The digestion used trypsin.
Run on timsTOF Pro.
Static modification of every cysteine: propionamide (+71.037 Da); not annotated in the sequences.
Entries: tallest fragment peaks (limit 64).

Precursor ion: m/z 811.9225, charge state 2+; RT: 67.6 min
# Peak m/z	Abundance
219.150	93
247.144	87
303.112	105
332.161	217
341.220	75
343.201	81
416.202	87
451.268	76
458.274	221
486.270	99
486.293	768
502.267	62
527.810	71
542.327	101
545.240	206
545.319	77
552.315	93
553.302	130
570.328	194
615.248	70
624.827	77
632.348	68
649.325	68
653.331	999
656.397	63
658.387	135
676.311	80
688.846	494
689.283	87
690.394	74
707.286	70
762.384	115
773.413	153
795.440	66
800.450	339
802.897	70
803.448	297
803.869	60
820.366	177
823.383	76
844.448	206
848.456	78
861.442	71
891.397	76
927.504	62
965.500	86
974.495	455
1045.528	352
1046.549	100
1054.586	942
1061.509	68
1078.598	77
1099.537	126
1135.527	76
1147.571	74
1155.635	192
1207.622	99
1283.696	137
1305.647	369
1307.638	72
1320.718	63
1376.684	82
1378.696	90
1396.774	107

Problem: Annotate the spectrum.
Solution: y4 = 486.293 | y6 +GI = 656.397 | y8 +GS = 800.450 | y9 +C = 974.495 | y10 +A = 1045.528 | y12 +PY = 1305.647 | y12++ = 653.331 | y13 +A = 1376.684 | y13++ = 688.846 | y14++ +F = 762.384 | b2 +VF = 247.144 | b7 = 823.383 | a2 = 219.150 | int. ACG = 303.112 | int. APY = 332.161

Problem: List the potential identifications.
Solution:
- VFAPYACGSGIPEIK, almost certain
Probable second peptide in the scan: QVIQTPLADSLPVSR [z=2] - b3 = 341.220 | y4 = 458.274 | y6 = 658.387 | y7 = 773.413 | y8 = 844.448 | y10 = 1054.586 | y11 = 1155.635 | y12 = 1283.696 | y13 = 1396.774